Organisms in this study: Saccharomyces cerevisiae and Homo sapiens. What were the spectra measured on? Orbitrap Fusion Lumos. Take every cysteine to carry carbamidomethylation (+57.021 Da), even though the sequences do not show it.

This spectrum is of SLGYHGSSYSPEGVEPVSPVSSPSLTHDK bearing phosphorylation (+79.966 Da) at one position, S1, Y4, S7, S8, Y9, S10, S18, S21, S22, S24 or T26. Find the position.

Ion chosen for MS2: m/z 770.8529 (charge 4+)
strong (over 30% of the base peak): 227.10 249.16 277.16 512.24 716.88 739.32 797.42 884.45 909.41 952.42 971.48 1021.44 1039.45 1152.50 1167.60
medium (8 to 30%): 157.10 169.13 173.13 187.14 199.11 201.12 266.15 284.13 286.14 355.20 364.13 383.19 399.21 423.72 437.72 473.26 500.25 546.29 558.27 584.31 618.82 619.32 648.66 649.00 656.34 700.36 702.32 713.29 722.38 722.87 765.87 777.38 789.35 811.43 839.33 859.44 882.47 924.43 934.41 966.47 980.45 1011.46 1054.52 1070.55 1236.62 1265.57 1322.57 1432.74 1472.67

Modified at S18: SLGYHGSSYSPEGVEPVS(ph)PVSSPSLTHDK. y9+ at 971.48, y10+ at 1070.55 and y11+ at 1167.60: consistent with S18, not with S21. S18 fits y8+ at 884.45, y9+ at 971.48 and y11+ at 1167.60; the alternative, S22, fails to. It is S18, and not S24, that fits y7+ at 797.42, y9+ at 971.48 and y11+ at 1167.60.

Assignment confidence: confident
Labelled peaks: 500.25 -> y4+ | 700.36 -> y6+ | 797.42 -> y7+ | 884.45 -> y8+ | 971.48 -> y9+ | 1070.55 -> y10+ | 1167.60 -> y11+ | 584.31 -> y11++ | 765.87 -> y14++ | 201.12 -> b2+ | 558.27 -> b5+ | 702.32 -> b7+ | 789.35 -> b8+ | 952.42 -> b9+ | 1039.45 -> b10+ | 1322.57 -> b13+ | 1236.62 -> y12-H3PO4+ | 618.82 -> y12-H3PO4++ | 1432.74 -> y14-H3PO4+ | 716.88 -> y14-H3PO4++ | 859.44 -> y17-H3PO4++ | 934.41 -> b9-H2O+ | 173.13 -> a2+ | 924.43 -> a9+ | 1011.46 -> a10+ | 157.10 -> internal GV | 199.11 -> internal PE-CO | 227.10 -> internal PE | 284.13 -> internal PEG | 286.14 -> internal EGV | 364.13 -> internal PVS(ph) | 383.19 -> internal PEGV | 512.24 -> internal PEGVE | 619.32 -> y12-H3PO4++ isotope